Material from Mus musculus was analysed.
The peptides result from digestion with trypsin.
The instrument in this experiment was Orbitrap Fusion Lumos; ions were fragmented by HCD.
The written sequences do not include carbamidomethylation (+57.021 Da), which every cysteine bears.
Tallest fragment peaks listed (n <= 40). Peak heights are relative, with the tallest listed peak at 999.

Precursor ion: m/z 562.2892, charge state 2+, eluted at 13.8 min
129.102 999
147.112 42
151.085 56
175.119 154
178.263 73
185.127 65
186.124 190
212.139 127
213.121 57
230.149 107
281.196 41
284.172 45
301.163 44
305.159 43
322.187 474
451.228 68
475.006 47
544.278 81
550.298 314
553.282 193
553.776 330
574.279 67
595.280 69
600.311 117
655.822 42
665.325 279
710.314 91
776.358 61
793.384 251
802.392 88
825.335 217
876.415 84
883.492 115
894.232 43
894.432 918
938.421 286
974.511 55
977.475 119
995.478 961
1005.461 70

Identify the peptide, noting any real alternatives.
KTTQDVEFR, probability 99%

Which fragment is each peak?
995.48: y8, 894.43: y7, 322.19: y2, 553.78: prec-NH3(2+), 550.30: y4, 665.33: y5, 793.38: y6, 553.28: prec-H2O(2+), 175.12: y1, 212.14: b2-H2O, 977.48: y8-H2O, 230.15: b2, 802.39: b7, 876.42: y7-H2O, 451.23: y3, 574.28: b5, 776.36: y6-NH3, 213.12: b2-NH3, 305.16: y2-NH3
Apparently also in the isolation window: GKLDDYQER/2 at m/z 562.27, with 186.12: b2, 595.28: y4, 710.31: y5, 825.34: y6, 938.42: y7